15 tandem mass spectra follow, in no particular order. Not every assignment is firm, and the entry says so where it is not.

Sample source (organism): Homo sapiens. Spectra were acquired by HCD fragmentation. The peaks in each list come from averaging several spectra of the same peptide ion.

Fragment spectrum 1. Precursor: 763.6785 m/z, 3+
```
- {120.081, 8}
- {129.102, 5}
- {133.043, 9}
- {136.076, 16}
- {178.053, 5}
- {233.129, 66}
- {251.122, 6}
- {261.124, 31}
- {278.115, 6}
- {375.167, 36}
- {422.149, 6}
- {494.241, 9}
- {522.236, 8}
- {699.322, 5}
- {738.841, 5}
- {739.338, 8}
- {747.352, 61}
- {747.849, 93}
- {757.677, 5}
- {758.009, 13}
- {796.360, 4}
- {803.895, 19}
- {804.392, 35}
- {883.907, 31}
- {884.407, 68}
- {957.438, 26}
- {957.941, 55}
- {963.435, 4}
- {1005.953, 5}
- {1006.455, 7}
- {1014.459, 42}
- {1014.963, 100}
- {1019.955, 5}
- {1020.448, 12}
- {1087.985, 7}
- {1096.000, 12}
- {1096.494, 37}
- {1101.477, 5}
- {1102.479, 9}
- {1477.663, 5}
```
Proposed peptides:
1) PYNFC(cam)LPSLSC(cam)RTSC(cam)SSRP: 90%
Share of listed intensity explained: 72%
Matched peaks:
- y(12)^2+, 699.32
- y(13)^2+, 747.85
- y(14)^2+, 804.39
- y(15)^2+, 884.41
- y(16)^2+, 957.94
- y(17)^2+, 1014.96
- y(18)^2+, 1096.49
- b(2), 261.12
- b(3), 375.17
- b(4), 522.24
- y(13)-H2O^2+, 738.84
- y(17)-H2O^2+, 1005.95
- y(17)-NH3^2+, 1006.46
- y(18)-NH3^2+, 1087.99
- b(12)-H2O^2+, 739.34
- a(2), 233.13
- a(4), 494.24
- precursor-H2O^3+, 757.68
- precursor-NH3^3+, 758.01
- internal YN, 278.12
- internal NFC(cam), 422.15
- imm(F), 120.08
- imm(C(cam)), 133.04
- imm(Y), 136.08

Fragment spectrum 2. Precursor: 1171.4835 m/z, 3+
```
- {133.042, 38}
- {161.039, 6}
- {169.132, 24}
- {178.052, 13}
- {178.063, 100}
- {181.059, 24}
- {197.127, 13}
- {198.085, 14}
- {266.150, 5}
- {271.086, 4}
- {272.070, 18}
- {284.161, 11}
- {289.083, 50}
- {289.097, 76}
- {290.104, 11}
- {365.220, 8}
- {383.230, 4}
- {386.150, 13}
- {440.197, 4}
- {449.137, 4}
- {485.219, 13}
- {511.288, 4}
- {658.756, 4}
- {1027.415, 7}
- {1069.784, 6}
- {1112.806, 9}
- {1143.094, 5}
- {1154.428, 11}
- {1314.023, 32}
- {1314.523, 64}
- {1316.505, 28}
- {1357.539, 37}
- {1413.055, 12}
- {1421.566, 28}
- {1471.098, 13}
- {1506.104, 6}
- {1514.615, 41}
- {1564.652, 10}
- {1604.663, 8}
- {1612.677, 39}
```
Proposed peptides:
1) C(cam)QPVSVQSPC(cam)C(cam)RPPC(cam)GQPTPC(cam)STTC(cam)RTSSC(cam): 90%
Share of listed intensity explained: 67%
Matched peaks:
- y(11), 1316.51
- y(11)^2+, 658.76
- y(13), 1514.62
- y(18)^2+, 1027.42
- y(22)^2+, 1314.02
- y(23)^2+, 1357.54
- y(24)^2+, 1421.57
- y(25)^2+, 1471.10
- y(28)^2+, 1612.68
- b(2), 289.10
- b(3), 386.15
- b(4), 485.22
- y(1)-H2O, 161.04
- y(24)-NH3^2+, 1413.06
- y(26)-NH3^2+, 1506.10
- b(2)-H2O, 271.09
- b(2)-NH3, 272.07
- a(1), 133.04
- internal PV-CO, 169.13
- internal PV, 197.13
- internal PVS-H2O, 266.15
- internal PVS, 284.16
- internal PVSV, 383.23
- internal PVSVQ, 511.29
- b(2) 13C, 290.10
- y(22)^2+ 13C, 1314.52

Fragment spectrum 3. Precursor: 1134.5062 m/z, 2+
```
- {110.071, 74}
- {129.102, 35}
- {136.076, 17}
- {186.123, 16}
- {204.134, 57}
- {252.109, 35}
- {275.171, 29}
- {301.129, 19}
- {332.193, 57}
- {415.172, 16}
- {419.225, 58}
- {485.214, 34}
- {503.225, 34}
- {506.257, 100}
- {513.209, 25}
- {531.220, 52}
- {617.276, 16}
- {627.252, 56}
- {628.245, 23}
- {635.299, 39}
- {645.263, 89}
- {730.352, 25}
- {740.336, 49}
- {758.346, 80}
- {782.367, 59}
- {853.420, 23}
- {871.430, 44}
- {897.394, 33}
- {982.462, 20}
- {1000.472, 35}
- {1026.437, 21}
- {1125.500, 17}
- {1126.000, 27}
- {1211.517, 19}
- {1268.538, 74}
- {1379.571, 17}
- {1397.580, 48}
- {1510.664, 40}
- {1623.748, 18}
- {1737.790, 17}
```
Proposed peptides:
1) ETYHNLLEGGQEDFESSGAGK: 99%
Share of listed intensity explained: 98%
Matched peaks:
- y(2), 204.13
- y(3), 275.17
- y(4), 332.19
- y(5), 419.23
- y(6), 506.26
- y(7), 635.30
- y(8), 782.37
- y(9), 897.39
- y(10), 1026.44
- y(12), 1211.52
- y(13), 1268.54
- y(14), 1397.58
- y(15), 1510.66
- y(16), 1623.75
- y(17), 1737.79
- b(4), 531.22
- b(5), 645.26
- b(6), 758.35
- b(7), 871.43
- b(8), 1000.47
- y(1)-H2O, 129.10
- y(2)-H2O, 186.12
- y(14)-H2O, 1379.57
- b(4)-H2O, 513.21
- b(5)-H2O, 627.25
- b(6)-H2O, 740.34
- b(7)-H2O, 853.42
- b(8)-H2O, 982.46
- a(4), 503.23
- a(5), 617.28
- a(6), 730.35
- precursor-H2O^2+, 1125.50
- precursor-NH3^2+, 1126.00
- internal HN, 252.11
- internal YH, 301.13
- internal YHN, 415.17
- imm(H), 110.07
- imm(Y), 136.08
- b(5)-H2O 13C, 628.25

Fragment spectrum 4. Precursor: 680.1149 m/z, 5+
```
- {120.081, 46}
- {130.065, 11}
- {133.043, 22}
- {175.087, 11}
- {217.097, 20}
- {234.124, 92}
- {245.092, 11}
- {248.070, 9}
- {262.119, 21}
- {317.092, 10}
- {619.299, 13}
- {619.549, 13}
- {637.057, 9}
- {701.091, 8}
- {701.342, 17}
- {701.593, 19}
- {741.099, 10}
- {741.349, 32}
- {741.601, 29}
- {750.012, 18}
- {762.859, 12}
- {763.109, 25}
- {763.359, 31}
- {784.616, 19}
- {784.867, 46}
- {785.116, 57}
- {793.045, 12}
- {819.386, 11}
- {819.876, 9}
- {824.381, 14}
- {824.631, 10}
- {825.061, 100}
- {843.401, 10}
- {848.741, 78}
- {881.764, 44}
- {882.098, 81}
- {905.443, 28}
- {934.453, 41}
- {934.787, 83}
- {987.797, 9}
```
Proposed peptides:
1) NFSSC(cam)SAVAPKTGNRC(cam)C(cam)ISAAPYRGVSC(cam)YR: 90%
Share of listed intensity explained: 60%
Matched peaks:
- y(19)^3+, 750.01
- y(21)^3+, 825.06
- y(22)^3+, 848.74
- y(23)^3+, 881.76
- y(24)^3+, 905.44
- y(25)^3+, 934.45
- y(26)^3+, 987.80
- b(2), 262.12
- b(2)-NH3, 245.09
- a(2), 234.12
- internal SC(cam), 248.07
- imm(F), 120.08
- imm(C(cam)), 133.04
- y(23)^3+ 13C, 882.10
- y(25)^3+ 13C, 934.79

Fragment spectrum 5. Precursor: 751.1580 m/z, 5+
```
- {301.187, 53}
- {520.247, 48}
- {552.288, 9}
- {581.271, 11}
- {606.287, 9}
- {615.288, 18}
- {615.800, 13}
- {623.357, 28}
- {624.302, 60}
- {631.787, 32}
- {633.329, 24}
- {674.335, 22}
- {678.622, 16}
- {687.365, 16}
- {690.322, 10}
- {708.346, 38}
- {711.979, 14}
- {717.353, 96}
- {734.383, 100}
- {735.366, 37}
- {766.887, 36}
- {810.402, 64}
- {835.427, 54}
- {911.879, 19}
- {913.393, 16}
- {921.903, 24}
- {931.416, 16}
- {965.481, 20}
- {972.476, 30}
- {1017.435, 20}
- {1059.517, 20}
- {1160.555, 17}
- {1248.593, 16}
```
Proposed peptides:
1) RTLLEGEESRM(ox)SGEC(cam)APNVSVSVSTSHTTISGGGSR: 90%
Share of listed intensity explained: 63%
Matched peaks:
- y(6), 520.25
- y(7), 633.33
- y(8), 734.38
- y(9), 835.43
- y(10), 972.48
- y(11), 1059.52
- y(12), 1160.56
- y(13)^2+, 624.30
- y(15)^2+, 717.35
- y(16)^2+, 766.89
- y(17)^2+, 810.40
- y(20)^2+, 965.48
- y(13)-H2O^2+, 615.29
- y(15)-H2O^2+, 708.35
- y(13)-H2O^2+ 13C, 615.80

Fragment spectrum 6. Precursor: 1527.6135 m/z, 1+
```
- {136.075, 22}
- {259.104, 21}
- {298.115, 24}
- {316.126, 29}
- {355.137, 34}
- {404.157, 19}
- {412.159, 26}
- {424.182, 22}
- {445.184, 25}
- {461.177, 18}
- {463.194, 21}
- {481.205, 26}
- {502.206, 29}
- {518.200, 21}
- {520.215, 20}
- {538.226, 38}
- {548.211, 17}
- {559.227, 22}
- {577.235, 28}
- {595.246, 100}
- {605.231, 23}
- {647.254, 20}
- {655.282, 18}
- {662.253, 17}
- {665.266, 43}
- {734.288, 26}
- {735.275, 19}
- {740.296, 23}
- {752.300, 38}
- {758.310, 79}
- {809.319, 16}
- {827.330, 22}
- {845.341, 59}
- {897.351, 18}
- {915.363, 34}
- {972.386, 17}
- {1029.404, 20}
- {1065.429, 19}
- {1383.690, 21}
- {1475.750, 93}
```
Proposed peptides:
1) GGGGSFGYSYGGGSGGGF: 99%
Share of listed intensity explained: 51%
Matched peaks:
- y(5), 424.18
- y(6), 481.21
- y(7), 538.23
- y(8), 595.25
- y(9), 758.31
- y(10), 845.34
- y(12), 1065.43
- b(5), 316.13
- b(6), 463.19
- b(7), 520.22
- y(9)-H2O, 740.30
- y(10)-H2O, 827.33
- b(9)-H2O, 752.30
- b(10)-H2O, 915.36
- b(11)-H2O, 972.39
- b(12)-H2O, 1029.40
- internal GGGS, 259.10
- imm(Y), 136.08

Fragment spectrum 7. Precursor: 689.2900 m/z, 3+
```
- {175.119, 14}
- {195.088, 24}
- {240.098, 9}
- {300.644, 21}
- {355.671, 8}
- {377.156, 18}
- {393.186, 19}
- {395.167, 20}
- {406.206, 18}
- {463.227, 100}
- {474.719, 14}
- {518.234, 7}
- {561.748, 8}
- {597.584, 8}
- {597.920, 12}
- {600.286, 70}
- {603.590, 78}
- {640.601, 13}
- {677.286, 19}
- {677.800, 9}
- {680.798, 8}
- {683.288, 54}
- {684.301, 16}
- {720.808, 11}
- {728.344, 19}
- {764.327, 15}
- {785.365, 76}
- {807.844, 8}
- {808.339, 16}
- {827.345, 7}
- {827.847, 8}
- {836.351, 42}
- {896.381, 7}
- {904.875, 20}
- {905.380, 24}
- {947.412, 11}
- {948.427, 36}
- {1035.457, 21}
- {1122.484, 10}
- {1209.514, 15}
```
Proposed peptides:
1) EQHGSSSGSSSSYGQHGSGSR: 99%
Share of listed intensity explained: 89%
Matched peaks:
- y(1), 175.12
- y(4), 406.21
- y(5), 463.23
- y(6), 600.29
- y(6)^2+, 300.64
- y(7), 728.34
- y(8), 785.37
- y(8)^2+, 393.19
- y(9), 948.43
- y(9)^2+, 474.72
- y(10), 1035.46
- y(10)^2+, 518.23
- y(11), 1122.48
- y(11)^2+, 561.75
- y(12), 1209.51
- y(14)^2+, 677.29
- y(15)^2+, 720.81
- y(16)^2+, 764.33
- y(17)^2+, 807.84
- y(18)^2+, 836.35
- y(19)^2+, 904.88
- y(19)^3+, 603.59
- b(3), 395.17
- y(7)-H2O^2+, 355.67
- y(18)-H2O^2+, 827.35
- y(18)-NH3^2+, 827.85
- b(2)-H2O, 240.10
- b(3)-H2O, 377.16
- precursor-H2O^3+, 683.29
- internal HG, 195.09
- y(19)^2+ 13C, 905.38

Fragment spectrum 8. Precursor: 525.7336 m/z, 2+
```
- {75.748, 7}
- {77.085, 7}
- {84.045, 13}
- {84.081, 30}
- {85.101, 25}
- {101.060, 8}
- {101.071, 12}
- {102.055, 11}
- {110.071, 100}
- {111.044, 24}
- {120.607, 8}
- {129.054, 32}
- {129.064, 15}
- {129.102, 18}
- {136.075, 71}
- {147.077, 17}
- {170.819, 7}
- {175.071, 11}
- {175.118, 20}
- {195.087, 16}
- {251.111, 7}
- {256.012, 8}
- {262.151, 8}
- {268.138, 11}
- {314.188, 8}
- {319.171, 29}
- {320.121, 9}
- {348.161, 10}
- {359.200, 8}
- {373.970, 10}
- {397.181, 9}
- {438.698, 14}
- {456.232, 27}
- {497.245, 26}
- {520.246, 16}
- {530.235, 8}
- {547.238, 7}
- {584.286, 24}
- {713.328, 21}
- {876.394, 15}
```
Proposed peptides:
1) SSYEQHGSR: 99%
Share of listed intensity explained: 59%
Matched peaks:
- y(1), 175.12
- y(2), 262.15
- y(3), 319.17
- y(4), 456.23
- y(5), 584.29
- y(6), 713.33
- y(7), 876.39
- y(7)^2+, 438.70
- b(2), 175.07
- y(6)-H2O^2+, 348.16
- b(3)-H2O, 320.12
- a(2), 147.08
- internal HG, 195.09
- imm(E-H2O), 84.05
- imm(Q), 101.07
- imm(E), 102.06
- imm(H), 110.07
- imm(Y), 136.08

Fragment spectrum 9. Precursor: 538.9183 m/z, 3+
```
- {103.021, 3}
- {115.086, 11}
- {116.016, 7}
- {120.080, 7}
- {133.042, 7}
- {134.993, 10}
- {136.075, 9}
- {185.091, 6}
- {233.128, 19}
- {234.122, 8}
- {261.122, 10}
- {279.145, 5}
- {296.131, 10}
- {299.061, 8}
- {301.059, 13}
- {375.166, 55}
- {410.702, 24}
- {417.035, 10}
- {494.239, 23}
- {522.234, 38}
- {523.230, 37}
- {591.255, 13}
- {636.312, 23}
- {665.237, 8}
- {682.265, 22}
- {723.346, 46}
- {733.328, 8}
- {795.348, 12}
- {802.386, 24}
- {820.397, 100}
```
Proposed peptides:
1) PYNFC(cam)LPSLSC(cam)RT: 99%
Share of listed intensity explained: 82%
Matched peaks:
- y(4), 523.23
- y(5), 636.31
- y(6), 723.35
- y(7), 820.40
- y(7)^2+, 410.70
- b(2), 261.12
- b(3), 375.17
- b(4), 522.23
- b(5), 682.27
- b(6), 795.35
- y(7)-H2O, 802.39
- b(5)-NH3, 665.24
- a(2), 233.13
- a(4), 494.24
- internal PS, 185.09
- imm(F), 120.08
- imm(C(cam)), 133.04
- imm(Y), 136.08

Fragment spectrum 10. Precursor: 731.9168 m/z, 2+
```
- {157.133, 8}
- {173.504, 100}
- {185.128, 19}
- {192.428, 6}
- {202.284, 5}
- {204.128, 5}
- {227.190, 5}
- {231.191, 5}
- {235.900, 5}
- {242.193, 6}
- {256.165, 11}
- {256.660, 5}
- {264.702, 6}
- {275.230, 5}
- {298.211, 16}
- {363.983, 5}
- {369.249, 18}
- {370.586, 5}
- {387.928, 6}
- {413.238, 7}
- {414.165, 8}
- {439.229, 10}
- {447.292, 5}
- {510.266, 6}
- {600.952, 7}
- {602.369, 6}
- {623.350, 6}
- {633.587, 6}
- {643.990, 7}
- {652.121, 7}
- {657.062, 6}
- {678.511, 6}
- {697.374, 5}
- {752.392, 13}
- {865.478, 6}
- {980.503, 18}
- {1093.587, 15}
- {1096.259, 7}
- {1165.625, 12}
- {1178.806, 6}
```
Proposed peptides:
1) GKLALDIEIATYR: 99%
Share of listed intensity explained: 18%
Matched peaks:
- y(3), 439.23
- y(4), 510.27
- y(5), 623.35
- y(6), 752.39
- y(7), 865.48
- y(8), 980.50
- y(9), 1093.59

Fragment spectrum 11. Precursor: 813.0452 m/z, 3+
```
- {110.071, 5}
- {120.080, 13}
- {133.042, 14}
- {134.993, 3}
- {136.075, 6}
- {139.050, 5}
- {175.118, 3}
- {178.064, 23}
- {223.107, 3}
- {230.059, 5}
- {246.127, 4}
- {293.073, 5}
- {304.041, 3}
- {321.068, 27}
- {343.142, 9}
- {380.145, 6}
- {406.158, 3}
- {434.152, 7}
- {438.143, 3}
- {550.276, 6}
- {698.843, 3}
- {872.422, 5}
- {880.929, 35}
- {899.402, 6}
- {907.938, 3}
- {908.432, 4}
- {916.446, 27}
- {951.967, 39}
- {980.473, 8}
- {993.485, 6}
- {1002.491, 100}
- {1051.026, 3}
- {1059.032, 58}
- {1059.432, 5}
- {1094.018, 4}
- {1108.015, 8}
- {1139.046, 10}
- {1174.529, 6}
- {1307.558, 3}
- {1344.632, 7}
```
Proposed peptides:
1) C(cam)C(cam)ITAAPYRGISC(cam)YRGLTGGFG: 90%
Share of listed intensity explained: 78%
Matched peaks:
- y(2), 223.11
- y(11), 1174.53
- y(13), 1344.63
- y(16)^2+, 880.93
- y(17)^2+, 916.45
- y(18)^2+, 951.97
- y(19)^2+, 1002.49
- y(20)^2+, 1059.03
- y(21)^2+, 1139.05
- b(2), 321.07
- b(3), 434.15
- b(20)^2+, 1108.02
- y(16)-NH3^2+, 872.42
- y(17)-NH3^2+, 907.94
- y(19)-H2O^2+, 993.49
- a(1), 133.04
- a(2), 293.07
- a(3), 406.16
- imm(F), 120.08
- imm(Y), 136.08
- y(17)-NH3^2+ 13C, 908.43

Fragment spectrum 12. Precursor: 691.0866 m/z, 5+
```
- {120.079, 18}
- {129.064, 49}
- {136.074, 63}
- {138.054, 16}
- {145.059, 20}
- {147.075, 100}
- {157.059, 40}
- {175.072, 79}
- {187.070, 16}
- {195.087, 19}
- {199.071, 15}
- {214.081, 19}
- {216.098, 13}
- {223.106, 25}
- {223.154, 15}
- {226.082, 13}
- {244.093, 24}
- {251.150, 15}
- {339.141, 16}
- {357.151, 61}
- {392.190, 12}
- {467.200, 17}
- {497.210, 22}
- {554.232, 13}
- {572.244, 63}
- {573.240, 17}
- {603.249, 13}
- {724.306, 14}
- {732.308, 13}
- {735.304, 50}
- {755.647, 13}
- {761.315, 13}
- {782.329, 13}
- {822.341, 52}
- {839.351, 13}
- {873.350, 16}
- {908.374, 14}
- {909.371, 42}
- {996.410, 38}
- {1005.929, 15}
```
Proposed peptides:
1) SSSSGQHGSGLGESSGFGHHESSSGQSSSYSQHGSG: 60%
Matched peaks:
- y(4), 357.15
- y(6), 572.24
- y(7), 735.30
- y(8), 822.34
- y(9), 909.37
- y(10), 996.41
- b(2), 175.07
- y(2)-H2O, 145.06
- y(4)-H2O, 339.14
- y(5)-H2O, 467.20
- y(6)-H2O, 554.23
- b(2)-H2O, 157.06
- b(3)-H2O, 244.09
- a(2), 147.08
- internal GE, 187.07
- internal HG, 195.09
- internal QS, 216.10
- imm(F), 120.08
- imm(Y), 136.07
- y(6) 13C, 573.24

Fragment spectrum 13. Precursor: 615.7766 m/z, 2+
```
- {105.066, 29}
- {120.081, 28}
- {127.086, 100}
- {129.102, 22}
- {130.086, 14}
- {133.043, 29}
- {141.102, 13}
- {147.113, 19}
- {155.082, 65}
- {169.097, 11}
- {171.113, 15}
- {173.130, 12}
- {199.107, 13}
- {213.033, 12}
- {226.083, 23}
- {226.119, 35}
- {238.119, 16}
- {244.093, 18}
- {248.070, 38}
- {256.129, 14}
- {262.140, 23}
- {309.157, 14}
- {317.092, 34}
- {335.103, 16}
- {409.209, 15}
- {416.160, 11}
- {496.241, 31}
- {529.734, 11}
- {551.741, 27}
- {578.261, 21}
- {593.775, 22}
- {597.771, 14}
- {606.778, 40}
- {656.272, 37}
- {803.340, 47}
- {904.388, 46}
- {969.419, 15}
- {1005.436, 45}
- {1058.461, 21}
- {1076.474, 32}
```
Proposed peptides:
1) GPATTFC(cam)SFDK: 99%
Share of listed intensity explained: 74%
Matched peaks:
- y(1), 147.11
- y(2), 262.14
- y(3), 409.21
- y(4), 496.24
- y(5), 656.27
- y(6), 803.34
- y(7), 904.39
- y(8), 1005.44
- y(9), 1076.47
- b(2), 155.08
- b(3), 226.12
- b(9), 969.42
- y(1)-H2O, 129.10
- y(1)-NH3, 130.09
- y(9)-H2O, 1058.46
- y(9)-H2O^2+, 529.73
- y(10)-H2O^2+, 578.26
- b(4)-H2O, 309.16
- a(2), 127.09
- precursor-H2O^2+, 606.78
- internal PA-CO, 141.10
- internal PA, 169.10
- internal C(cam)S, 248.07
- imm(F), 120.08
- imm(C(cam)), 133.04

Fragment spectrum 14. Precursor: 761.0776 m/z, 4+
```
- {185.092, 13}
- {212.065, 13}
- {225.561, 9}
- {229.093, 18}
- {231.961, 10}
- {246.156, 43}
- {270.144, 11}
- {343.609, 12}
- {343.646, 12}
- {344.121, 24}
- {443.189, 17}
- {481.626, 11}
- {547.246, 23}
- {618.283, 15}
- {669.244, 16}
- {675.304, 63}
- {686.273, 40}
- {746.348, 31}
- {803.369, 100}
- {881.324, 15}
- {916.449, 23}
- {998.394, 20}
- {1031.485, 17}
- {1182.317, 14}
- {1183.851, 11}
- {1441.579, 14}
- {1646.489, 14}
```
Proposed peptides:
1) NNDVSC(cam)DHPSNTVPSGSNQDLGAGAGEDAR: 90%
Share of listed intensity explained: 66%
Matched peaks:
- y(2), 246.16
- y(5), 547.25
- y(6), 618.28
- y(7), 675.30
- y(8), 746.35
- y(9), 803.37
- y(10), 916.45
- y(11), 1031.49
- b(2), 229.09
- b(3), 344.12
- b(4), 443.19
- b(2)-NH3, 212.07
- internal PS, 185.09

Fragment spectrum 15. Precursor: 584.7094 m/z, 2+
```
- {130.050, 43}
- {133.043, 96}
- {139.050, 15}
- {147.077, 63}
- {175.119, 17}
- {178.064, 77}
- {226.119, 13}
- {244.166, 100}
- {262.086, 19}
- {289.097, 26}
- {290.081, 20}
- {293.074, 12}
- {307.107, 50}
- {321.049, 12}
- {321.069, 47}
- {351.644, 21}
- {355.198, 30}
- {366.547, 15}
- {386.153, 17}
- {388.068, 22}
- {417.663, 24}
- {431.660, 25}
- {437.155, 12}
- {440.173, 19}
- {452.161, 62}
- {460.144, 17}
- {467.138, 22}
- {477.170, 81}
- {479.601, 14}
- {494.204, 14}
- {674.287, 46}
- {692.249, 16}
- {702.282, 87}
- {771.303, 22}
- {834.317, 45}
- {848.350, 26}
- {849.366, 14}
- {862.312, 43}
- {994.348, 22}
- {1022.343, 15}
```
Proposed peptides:
1) C(cam)C(cam)RPQC(cam)C(cam)Q: 99%
Share of listed intensity explained: 65%
Matched peaks:
- y(1), 147.08
- y(2), 307.11
- y(3), 467.14
- y(5), 692.25
- y(6), 848.35
- b(2), 321.07
- b(3), 477.17
- b(5), 702.28
- b(5)^2+, 351.64
- b(6), 862.31
- b(6)^2+, 431.66
- b(7), 1022.34
- y(1)-NH3, 130.05
- y(2)-H2O, 289.10
- y(2)-NH3, 290.08
- b(3)-NH3, 460.14
- a(1), 133.04
- a(2), 293.07
- a(5), 674.29
- a(6), 834.32
- a(7), 994.35
- internal PQ, 226.12
- internal PQC(cam), 386.15
- y(6) 13C, 849.37